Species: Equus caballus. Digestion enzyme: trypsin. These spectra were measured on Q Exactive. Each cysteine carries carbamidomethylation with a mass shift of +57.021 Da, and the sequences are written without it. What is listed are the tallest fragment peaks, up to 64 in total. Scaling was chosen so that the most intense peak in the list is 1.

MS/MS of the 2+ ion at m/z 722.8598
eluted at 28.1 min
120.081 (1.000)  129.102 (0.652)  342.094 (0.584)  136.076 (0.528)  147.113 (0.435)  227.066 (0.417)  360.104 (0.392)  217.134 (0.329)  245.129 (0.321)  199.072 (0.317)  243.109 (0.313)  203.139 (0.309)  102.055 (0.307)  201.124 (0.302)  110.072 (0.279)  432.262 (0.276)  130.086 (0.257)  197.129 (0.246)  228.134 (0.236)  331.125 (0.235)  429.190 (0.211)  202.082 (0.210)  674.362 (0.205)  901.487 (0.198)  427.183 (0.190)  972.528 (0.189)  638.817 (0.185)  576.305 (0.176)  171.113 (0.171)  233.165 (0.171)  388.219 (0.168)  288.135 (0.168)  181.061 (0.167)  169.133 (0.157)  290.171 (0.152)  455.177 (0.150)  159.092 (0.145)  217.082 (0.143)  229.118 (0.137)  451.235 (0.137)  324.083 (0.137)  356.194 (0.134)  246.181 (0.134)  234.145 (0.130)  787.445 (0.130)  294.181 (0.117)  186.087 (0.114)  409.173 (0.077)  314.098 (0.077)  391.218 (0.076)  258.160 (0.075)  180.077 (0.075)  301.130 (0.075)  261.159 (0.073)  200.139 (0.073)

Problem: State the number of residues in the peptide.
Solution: 12 residues.

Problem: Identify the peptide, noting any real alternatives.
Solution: EDDLANINQWVK (prob. 99%)

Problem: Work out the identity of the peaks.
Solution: 129.102 = y1-18, 342.094 = b3-18, 147.113 = y1, 227.066 = b2-18, 360.104 = b3, 102.055 = a1, 432.262 = y3, 130.086 = y1-17, 429.190 = NQW internal, 674.362 = y5, 901.487 = y7, 972.528 = y8, 455.177 = b4-18, 159.092 = Imm-W, 217.082 = a2, 356.194 = INQ internal, 246.181 = y2, 787.445 = y6